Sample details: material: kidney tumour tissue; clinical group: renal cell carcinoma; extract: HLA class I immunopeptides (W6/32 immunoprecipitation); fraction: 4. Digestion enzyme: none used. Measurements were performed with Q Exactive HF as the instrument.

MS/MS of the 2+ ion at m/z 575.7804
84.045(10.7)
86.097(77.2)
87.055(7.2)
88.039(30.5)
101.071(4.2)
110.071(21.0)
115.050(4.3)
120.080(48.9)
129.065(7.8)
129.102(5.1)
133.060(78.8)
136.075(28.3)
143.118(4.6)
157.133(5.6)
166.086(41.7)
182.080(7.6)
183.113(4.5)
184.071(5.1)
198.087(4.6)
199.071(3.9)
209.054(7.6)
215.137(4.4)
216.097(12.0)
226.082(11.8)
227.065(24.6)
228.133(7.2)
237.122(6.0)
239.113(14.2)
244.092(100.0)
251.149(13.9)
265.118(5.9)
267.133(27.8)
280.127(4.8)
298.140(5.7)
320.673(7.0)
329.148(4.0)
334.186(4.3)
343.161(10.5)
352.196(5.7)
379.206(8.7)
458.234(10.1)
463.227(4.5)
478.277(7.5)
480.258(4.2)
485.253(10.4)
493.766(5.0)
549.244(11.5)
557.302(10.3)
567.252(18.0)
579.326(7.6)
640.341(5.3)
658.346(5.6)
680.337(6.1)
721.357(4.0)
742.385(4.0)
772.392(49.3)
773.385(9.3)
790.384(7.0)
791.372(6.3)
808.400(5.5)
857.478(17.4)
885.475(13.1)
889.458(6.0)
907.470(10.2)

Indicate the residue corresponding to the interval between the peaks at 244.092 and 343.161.
The gap amounts to 99.069; the matching residue is valine (V) at residue mass 99.068.

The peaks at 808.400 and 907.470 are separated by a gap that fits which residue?
Peak-to-peak difference 99.070; matches valine (V), residue mass 99.068.

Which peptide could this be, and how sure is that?
  DQVQIHTYF, 99%

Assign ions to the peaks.
166.086 y1, 329.148 y2, 567.252 y4, 680.337 y5, 808.400 y6, 907.470 y7, 244.092 b2, 343.161 b3, 721.357 b6, 549.244 y4-H2O, 790.384 y6-H2O, 791.372 y6-NH3, 889.458 y7-H2O, 226.082 b2-H2O, 227.065 b2-NH3, 88.039 a1, 216.097 a2, 228.133 int. QV, 237.122 int. TY-CO, 239.113 int. HT, 251.149 int. IH, 265.118 int. TY, 334.186 int. IHT-H2O, 352.196 int. IHT, 379.206 int. QIH, 478.277 int. VQIH, 480.258 int. QIHT, 84.045 immonium Q-NH3, 86.097 immonium L/I, 101.071 immonium Q, 110.071 immonium H, 120.080 immonium F, 136.075 immonium Y

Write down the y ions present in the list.
y1, y2, y4, y5, y6 and y7.

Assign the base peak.
Peak m/z 244.092 -> b2: the first 2 residues (DQ), charge 1+.